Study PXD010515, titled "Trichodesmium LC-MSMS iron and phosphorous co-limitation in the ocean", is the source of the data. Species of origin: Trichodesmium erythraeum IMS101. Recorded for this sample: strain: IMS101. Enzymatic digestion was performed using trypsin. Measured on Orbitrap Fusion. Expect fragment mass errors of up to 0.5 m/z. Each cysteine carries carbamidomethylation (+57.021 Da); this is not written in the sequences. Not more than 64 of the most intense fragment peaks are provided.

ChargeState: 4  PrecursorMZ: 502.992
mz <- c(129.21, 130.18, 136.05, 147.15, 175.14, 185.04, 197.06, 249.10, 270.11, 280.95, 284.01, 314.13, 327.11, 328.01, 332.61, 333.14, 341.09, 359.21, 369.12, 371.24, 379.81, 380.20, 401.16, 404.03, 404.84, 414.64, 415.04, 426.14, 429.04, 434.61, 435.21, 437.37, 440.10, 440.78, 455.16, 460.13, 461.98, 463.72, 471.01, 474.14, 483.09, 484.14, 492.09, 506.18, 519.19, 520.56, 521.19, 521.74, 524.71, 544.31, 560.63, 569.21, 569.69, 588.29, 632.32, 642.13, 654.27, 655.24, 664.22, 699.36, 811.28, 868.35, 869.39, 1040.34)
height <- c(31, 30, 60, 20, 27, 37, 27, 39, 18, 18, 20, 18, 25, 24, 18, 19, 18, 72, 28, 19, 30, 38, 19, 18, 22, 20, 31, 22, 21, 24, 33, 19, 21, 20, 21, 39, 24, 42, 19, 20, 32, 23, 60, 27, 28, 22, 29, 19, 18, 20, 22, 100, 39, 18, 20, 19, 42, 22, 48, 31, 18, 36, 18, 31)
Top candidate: VINEDTVTPGN(+0.98)GFGTHGHR [fairly high, 95%]
Elemental formula: C85H129N27O30
Backbone bonds with an ion: 10 of 18
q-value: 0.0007
Protein match: Pirin-like (Tery_0103, Q11A70)
Protein positions: 50-68
Organism: Trichodesmium erythraeum
Measured neutral mass: 2007.939 Da
Order taken from the database: V1-N3, E4-T8, G14-T15, G17-H18
Fragment matches: y1 = 175.14, y3 = 369.12, y4 = 506.18, y6 = 664.22, y6++ = 332.61, y7 = 811.28, y8 = 868.35, y8++ = 434.61, y9++ = 492.09, y10 = 1040.34, y10++ = 521.19, y11++ = 569.21, y11+++ = 379.81, b3 = 327.11, b6-H2O = 654.27, a2 or y3++ = 185.04, y8 M+1 = 869.39